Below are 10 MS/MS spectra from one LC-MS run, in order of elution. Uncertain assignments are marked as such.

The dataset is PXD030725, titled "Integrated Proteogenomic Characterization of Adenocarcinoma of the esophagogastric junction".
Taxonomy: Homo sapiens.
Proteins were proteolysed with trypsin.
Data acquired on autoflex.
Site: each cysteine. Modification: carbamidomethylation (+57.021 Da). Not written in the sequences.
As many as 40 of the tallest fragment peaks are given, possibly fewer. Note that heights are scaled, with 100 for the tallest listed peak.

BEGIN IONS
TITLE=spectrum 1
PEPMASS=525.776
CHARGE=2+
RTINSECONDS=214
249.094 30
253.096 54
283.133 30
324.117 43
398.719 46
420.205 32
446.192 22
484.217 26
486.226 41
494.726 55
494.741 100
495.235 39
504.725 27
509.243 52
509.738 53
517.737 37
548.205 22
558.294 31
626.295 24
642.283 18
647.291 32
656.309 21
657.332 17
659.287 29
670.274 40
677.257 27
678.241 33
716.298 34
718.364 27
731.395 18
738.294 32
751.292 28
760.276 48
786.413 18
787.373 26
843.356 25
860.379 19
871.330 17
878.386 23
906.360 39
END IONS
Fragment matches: no ion series assigned
Leading candidate: unknown

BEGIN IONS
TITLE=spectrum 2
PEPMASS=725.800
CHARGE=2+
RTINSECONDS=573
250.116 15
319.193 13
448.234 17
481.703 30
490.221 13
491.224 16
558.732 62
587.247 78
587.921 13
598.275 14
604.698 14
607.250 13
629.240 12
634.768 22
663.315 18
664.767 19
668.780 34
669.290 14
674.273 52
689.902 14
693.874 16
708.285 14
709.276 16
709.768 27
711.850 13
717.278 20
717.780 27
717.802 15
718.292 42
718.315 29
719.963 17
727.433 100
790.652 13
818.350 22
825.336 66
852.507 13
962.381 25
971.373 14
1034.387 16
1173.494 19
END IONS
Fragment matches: no ion series assigned
Leading candidate: no peptide assigned

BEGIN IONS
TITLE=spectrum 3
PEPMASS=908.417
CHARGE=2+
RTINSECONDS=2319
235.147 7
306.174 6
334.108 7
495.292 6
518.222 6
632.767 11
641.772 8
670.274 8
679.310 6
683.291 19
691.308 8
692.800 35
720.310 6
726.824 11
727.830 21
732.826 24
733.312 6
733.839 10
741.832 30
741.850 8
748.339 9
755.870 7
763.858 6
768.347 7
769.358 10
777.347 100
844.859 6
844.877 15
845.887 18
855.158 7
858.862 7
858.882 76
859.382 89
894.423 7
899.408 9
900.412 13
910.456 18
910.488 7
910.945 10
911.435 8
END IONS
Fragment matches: no ion series assigned
Leading candidate: unknown

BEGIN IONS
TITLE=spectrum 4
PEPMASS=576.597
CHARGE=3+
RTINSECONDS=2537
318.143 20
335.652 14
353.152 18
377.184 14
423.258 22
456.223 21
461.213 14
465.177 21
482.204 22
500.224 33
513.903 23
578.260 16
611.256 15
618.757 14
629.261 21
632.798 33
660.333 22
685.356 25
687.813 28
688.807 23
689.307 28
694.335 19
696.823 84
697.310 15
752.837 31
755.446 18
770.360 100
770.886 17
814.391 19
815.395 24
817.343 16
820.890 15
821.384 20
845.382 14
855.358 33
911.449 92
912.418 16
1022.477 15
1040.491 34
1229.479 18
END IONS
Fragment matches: no ion series assigned
Leading candidate: no reliable match

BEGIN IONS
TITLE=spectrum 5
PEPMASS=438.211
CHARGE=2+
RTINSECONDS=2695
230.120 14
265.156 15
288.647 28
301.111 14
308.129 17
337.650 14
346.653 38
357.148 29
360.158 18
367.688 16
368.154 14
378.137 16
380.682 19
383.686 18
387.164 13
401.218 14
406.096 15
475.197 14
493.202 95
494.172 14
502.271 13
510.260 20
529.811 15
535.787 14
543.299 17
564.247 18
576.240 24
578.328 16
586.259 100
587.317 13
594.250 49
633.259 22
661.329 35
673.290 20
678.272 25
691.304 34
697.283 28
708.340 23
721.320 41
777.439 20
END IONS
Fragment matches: no ion series assigned
Leading candidate: no reliable match

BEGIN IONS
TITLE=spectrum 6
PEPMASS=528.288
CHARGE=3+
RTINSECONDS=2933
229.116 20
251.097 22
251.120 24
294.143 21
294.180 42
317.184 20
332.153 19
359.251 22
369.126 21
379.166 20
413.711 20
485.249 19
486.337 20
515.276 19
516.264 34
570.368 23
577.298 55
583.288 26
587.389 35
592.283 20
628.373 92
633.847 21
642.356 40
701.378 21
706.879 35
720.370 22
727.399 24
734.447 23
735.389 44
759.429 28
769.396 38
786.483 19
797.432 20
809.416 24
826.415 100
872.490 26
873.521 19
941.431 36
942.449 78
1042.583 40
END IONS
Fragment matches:
485.249,internal-HFTV
486.337,y4
577.298,y10-NH3 2+
587.389,y5
633.847,y11-NH3 2+
642.356,y11 2+
706.879,y12 2+
734.447,y6
735.389,y13 2+
1042.583,y9
Leading candidate: LGELQGNHFTVVLR
Estimated probability: 0.95
Matched intensity: 27%; Cleavages seen: 7 of 13; From protein: Pseudouridylate synthase 7 homolog (PUS7, Q96PZ0); Protein positions: 337-350; Organism: Homo sapiens; Residues whose order the peaks leave open: L4-Q5, G6-H8, V11-R14

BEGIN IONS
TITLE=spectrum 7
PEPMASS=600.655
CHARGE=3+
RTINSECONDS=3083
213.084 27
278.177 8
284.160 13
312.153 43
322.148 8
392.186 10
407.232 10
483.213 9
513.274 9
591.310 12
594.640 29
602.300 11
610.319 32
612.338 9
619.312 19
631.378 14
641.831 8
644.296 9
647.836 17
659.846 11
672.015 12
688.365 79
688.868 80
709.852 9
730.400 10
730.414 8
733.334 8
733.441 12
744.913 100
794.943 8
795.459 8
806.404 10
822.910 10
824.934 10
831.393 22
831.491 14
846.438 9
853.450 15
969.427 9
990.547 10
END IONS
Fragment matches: no ion series assigned
Leading candidate: no reliable match

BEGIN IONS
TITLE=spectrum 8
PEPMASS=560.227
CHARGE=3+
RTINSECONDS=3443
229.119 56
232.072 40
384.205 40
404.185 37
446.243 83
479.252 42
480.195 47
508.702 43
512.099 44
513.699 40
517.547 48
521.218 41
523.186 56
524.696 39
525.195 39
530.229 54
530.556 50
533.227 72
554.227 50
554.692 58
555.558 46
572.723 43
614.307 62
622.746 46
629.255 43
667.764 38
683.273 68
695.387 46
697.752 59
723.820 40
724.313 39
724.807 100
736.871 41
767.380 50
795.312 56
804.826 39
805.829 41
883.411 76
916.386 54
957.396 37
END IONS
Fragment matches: no ion series assigned
Leading candidate: unknown

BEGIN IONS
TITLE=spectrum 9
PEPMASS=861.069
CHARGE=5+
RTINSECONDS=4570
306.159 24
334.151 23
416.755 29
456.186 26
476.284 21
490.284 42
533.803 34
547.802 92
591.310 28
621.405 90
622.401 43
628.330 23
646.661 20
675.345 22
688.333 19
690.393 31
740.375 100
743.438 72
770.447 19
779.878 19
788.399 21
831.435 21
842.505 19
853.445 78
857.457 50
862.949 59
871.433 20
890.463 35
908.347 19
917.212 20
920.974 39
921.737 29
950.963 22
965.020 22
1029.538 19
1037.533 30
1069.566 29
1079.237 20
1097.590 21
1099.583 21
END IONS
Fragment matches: no ion series assigned
Leading candidate: not identified

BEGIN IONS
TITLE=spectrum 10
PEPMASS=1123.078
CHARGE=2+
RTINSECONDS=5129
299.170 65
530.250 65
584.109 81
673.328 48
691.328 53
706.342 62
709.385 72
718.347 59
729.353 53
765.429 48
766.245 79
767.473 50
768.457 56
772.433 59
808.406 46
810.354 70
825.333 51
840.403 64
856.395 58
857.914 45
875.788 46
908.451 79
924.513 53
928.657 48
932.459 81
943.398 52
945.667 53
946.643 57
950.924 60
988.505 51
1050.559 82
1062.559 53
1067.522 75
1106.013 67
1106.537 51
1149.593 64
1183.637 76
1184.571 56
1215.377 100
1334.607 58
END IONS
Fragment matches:
1062.559,b10
1183.637,y10
Leading candidate: YTAQLLSGLDYLHSNSVVHK
Estimated probability: 0.25
Also possible: YSRFSPSPLSIKQFLDFGR, 0.10
The fragments do not clearly separate these candidates.